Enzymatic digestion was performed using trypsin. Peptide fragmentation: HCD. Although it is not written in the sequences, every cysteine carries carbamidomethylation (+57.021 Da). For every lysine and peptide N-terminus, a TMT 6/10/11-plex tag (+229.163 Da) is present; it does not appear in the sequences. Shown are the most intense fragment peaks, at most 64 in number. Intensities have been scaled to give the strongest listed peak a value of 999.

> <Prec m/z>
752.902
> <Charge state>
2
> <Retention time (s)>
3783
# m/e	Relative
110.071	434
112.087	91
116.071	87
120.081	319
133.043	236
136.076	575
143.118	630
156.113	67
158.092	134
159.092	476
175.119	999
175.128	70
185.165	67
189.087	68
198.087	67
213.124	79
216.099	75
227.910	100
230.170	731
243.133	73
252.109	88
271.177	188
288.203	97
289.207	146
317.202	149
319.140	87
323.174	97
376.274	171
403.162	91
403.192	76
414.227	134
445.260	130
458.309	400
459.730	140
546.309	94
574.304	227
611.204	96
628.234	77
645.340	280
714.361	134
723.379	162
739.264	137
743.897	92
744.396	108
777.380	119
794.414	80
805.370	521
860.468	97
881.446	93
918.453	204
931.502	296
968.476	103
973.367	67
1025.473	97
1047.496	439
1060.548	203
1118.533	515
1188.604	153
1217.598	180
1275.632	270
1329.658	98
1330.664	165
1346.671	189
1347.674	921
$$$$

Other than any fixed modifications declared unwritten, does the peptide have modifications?
No, none.

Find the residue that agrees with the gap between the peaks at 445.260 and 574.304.
Observed 129.044, residue mass 129.043, matched to glutamate (E).

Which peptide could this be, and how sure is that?
SQEACLEAVLR (99%)

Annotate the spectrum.
175.119: y1 +R, 288.203: y2 +L, 458.309: y4 +AV, 860.468: y7 +CLE, 931.502: y8 +A, 1060.548: y9 +E, 1188.604: y10 +Q, 317.202: b1 +S, 445.260: b2 +Q, 574.304: b3 +E, 645.340: b4 +A, 805.370: b5 +C, 918.453: b6 +L, 1047.496: b7 +E, 1118.533: b8 +A, 1217.598: b9 +V, 158.092: y1-NH3, 271.177: y2-NH3, 289.207: a1, 546.309: a3, 777.380: a5, 743.897: prec-H2O(2+), 744.396: prec-NH3(2+), 243.133: internal-LE, 403.162: internal-CLE, 112.087: imm(R-NH3), 133.043: imm(C(cam)), 230.170: tag ion

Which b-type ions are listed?
b1, b2, b3, b4, b5, b6, b7, b8 and b9.

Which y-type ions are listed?
y1, y2, y4, y7, y8, y9 and y10.

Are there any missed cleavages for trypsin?
It has none.